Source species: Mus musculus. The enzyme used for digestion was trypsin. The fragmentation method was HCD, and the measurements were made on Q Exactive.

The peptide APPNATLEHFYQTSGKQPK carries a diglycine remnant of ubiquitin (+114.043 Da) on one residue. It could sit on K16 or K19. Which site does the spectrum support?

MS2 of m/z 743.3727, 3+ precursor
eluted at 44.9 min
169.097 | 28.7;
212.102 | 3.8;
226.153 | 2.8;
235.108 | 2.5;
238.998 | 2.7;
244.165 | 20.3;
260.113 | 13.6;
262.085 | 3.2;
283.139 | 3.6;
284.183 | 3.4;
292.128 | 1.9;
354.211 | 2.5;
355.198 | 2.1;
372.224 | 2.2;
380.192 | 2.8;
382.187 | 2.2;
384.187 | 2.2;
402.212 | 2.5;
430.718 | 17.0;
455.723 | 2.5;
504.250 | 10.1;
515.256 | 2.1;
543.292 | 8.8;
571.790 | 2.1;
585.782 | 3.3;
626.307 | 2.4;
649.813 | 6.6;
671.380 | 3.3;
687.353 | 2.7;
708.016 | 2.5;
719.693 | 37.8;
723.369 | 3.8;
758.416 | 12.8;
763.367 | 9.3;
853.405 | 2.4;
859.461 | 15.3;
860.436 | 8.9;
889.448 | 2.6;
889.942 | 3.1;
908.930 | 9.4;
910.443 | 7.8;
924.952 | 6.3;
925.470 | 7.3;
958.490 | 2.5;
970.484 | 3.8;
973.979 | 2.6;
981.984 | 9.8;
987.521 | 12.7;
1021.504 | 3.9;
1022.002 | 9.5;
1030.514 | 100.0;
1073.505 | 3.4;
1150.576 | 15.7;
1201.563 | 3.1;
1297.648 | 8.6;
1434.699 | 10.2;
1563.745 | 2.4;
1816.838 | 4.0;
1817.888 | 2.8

It is K16, and not K19, that fits y_2 at 244.165 and y_3 at 372.224. The location is K16: APPNATLEHFYQTSGK[GG]QPK.

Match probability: 99%
Annotated peaks: 1030.514 [y_17 2+], 719.693 [y_18 3+], 169.097 [b_2], 244.165 [y_2], 1150.576 [y_9], 859.461 [y_7], 758.416 [y_6], 987.521 [y_8], 1434.699 [y_11], 981.984 [y_16 2+], 1022.002 [y_17-NH3 2+], 1297.648 [y_10], 924.952 [y_15 2+], 1021.504 [y_17-H2O 2+], 212.102 [internal PN], 970.484 [y_8-NH3], 283.139 [internal PNA], 671.380 [y_5], 889.942 [y_14 2+ 13C], 380.192 [b_4], 226.153 [y_2-H2O], 889.448 [y_14 2+], 354.211 [y_3-H2O], 1563.745 [y_12], 372.224 [y_3], 384.187 [internal PNAT], 355.198 [y_3-NH3], 515.256 [internal SGK[GG]Q], 292.128 [internal YQ]